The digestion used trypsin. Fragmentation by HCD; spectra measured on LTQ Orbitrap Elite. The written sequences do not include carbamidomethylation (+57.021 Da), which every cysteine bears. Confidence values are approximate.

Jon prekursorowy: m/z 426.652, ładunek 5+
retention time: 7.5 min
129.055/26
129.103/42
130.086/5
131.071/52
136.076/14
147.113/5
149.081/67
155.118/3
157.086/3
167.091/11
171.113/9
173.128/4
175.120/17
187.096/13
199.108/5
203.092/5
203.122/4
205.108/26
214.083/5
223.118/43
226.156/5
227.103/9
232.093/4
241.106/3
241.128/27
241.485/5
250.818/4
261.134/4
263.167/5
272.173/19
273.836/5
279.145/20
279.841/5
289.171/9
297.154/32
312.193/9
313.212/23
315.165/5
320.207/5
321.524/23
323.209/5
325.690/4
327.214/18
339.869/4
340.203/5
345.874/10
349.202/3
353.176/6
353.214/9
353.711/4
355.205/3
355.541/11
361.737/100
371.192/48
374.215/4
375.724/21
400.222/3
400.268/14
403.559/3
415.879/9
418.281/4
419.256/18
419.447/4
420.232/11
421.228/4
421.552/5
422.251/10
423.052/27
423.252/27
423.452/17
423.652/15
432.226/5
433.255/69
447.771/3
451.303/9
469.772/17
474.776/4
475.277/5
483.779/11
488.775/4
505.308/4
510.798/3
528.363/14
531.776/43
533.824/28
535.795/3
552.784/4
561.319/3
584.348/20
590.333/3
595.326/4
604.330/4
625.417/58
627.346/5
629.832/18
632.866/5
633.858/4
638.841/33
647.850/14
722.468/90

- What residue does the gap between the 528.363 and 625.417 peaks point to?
  The gap comes to 97.054. The residue that fits is proline (P), residue mass 97.053.

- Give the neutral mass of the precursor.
  The neutral mass is 2128.224 Da, from (m/z − 1.00728) × 5.

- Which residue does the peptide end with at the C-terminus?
  R, arginine.

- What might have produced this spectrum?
  RRPTKPEPTGSSIPPKKPR
How sure: confident, 99%

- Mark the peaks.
  175.120 is y1, 272.173 is y2, 400.268 is y3, 528.363 is y4, 625.417 is y5, 722.468 is y6, 361.737 is y6^2, 418.281 is y7^2, 505.308 is y9^2, 533.824 is y10^2, 584.348 is y11^2, 422.251 is y12^3, 313.212 is b2, 320.207 is b5^2, 433.255 is b7^2, 289.171 is b7^3, 321.524 is b8^3, 355.205 is b9^3, 374.215 is b10^3, 604.330 is b11^2, 647.850 is b12^2, 595.326 is b11-H2O^2, 638.841 is b12-H2O^2, 423.052 is p-H2O^5, 423.252 is p-NH3^5, 171.113 is int PT-CO, 199.108 is int PT, 214.083 is int GSS-H2O, 226.156 is int KP, 227.103 is int PE, 232.093 is int GSS, 323.209 is int PPK, 451.303 is int PPKK, 423.452 is p-NH3^5 M+1, 423.652 is p-NH3^5 M+2

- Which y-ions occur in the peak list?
  y1, y2, y3, y4, y5, y6, y7, y9, y10, y11 and y12.

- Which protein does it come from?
  RIKEN cDNA 4930407I10 gene (4930407I10Rik, D3Z5T8), residues 1247 to 1265.

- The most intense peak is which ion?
  m/z 361.737, ion y6^2, the last 6 residues (PPKKPR), charge 2+.

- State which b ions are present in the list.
  b2, b5, b7, b8, b9, b10, b11 and b12.